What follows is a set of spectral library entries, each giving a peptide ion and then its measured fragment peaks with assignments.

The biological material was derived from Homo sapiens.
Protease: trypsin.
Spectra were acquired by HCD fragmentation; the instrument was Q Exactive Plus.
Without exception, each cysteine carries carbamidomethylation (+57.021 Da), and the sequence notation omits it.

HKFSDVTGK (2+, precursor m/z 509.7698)
120.081(7) F immonium
122.072(3)
127.087(2)
129.103(100) y1-H2O
130.087(16) y1-NH3
136.076(2)
138.066(4)
141.102(4)
145.097(2)
147.113(21) y1
155.082(4)
155.093(2)
157.108(3)
158.093(4)
165.102(2)
166.061(7)
167.093(3)
169.097(5)
169.134(2)
171.076(2)
171.113(3)
173.092(2)
173.129(11)
175.119(27)
178.061(4)
183.150(5)
186.088(2)
186.124(6) y2-H2O
187.107(2) y2-NH3
187.144(2)
195.089(14)
195.113(3)
197.103(2)
199.108(3)
201.124(9)
204.135(14) y2
209.140(3)
210.160(5)
212.140(2)
215.139(3)
216.135(2)
217.134(4)
221.140(9)
225.098(4)
226.119(5)
226.155(2)
228.171(3)
230.149(2)
231.124(3)
231.148(3)
234.145(6)
235.119(5)
237.135(7)
240.135(7) int. VTG-H2O
244.131(2)
244.166(5)
245.129(5)
248.151(6) b2-H2O
249.099(4)
251.150(3)
255.145(3)
258.145(4) int. VTG
265.130(3)
266.161(8) b2
268.166(5)
288.146(2)
303.216(2)
305.183(10) y3
316.165(3)
319.172(2)
327.717(8)
343.684(3)
347.218(10)
356.241(5)
362.243(3)
365.231(9)
367.233(3)
387.242(11)
395.219(3) b3-H2O
396.252(11)
404.251(7) y4
439.210(2)
477.268(6)
481.328(4)
492.242(5)
500.758(8)
557.381(5)
606.309(4) y6
615.289(3) b5
637.412(2)
648.389(2)
654.430(55)
712.375(2)
744.443(2)
745.442(5)
753.376(18) y7
791.494(9)
816.475(3)
881.474(7) y8
890.559(2)
ID confidence: 99%